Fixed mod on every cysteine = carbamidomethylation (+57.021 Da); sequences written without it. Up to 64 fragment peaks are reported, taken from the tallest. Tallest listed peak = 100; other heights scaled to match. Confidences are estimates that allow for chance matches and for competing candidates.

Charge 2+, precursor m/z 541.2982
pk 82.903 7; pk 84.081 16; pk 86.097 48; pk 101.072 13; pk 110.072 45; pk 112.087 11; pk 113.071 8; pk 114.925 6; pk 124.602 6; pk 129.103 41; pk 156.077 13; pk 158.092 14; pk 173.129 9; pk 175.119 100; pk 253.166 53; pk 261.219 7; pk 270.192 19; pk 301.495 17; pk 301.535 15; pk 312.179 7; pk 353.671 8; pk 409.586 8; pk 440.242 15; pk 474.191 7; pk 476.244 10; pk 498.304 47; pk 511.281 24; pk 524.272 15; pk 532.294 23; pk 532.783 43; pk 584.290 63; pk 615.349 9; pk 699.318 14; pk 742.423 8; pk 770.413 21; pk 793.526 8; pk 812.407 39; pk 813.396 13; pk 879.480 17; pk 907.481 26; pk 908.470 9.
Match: IRLDGSQHR (secure)
Modified residues: none | Formula: C44H76N18O14 | Theoretical neutral mass: 1080.5788 Da | Precursor error: +2.8 ppm | Protein match: Phosphoribosylamine--glycine ligase (purD, A0ABY6IAW5) | Location: 398-406 | Organism: Streptomyces peucetius | Neutral mass: 1080.582 Da
Explained peaks:
175.119,y1
312.179,y2
440.242,y3
584.290,y5
699.318,y6
812.407,y7
270.192,b2
498.304,b4
770.413,b7
907.481,b8
158.092,y1-17
476.244,y8-17^2+
253.166,b2-17
742.423,a7
879.480,a8
532.294,precursor-18^2+
532.783,precursor-17^2+
86.097,immonium L/I
101.072,immonium Q
110.072,immonium H
112.087,immonium R-17

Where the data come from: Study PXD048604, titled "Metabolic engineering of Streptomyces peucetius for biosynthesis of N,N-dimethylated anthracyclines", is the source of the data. Source organism: Streptomyces peucetius subsp. caesius. For digestion, trypsin was used. Which instrument and fragmentation? Q Exactive HF and HCD.